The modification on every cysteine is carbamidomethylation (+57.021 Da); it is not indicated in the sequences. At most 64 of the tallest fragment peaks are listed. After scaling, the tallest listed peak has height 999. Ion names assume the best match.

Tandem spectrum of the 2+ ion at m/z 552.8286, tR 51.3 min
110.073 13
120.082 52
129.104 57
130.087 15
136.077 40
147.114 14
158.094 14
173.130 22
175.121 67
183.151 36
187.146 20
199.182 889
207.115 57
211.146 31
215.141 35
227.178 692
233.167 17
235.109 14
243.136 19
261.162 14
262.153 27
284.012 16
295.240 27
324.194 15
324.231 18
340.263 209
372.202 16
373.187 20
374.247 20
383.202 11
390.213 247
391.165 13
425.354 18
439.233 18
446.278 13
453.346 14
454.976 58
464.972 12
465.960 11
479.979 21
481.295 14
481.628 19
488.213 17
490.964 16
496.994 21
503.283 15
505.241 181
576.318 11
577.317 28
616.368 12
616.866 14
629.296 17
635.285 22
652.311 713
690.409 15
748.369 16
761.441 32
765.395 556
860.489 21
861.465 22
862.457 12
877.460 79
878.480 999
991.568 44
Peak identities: 878.480 = y7, 199.182 = a2, 652.311 = y5, 227.178 = b2, 765.395 = y6, 390.213 = y3, 340.263 = b3, 505.241 = y4, 175.121 = y1, 120.082 = F immonium, 991.568 = y8, 262.153 = y2, 635.285 = y5-17, 374.247 = LLF internal, 373.187 = y3-17, 425.354 = a4, 233.167 = LF-28 internal, 488.213 = y4-17, 748.369 = y6-17, 372.202 = y3-18, 158.094 = y1-17, 453.346 = b4, 261.162 = LF internal, 391.165 = FDQ internal, 383.202 = y6^2
Rank 1: LILLFDQSR
Certainty: 99%
Elemental formula: C51H85N13O14
Monoisotopic mass: 1103.6339 Da
Mass error: +7.9 ppm
Matched intensity: 84%
Source protein: Disintegrin and metalloproteinase domain-containing protein 30 (ADAM30, Q9UKF2)
Position in protein: 207-215
Order taken from the database: none

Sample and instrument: Biological source: Homo sapiens. Frag. method: HCD.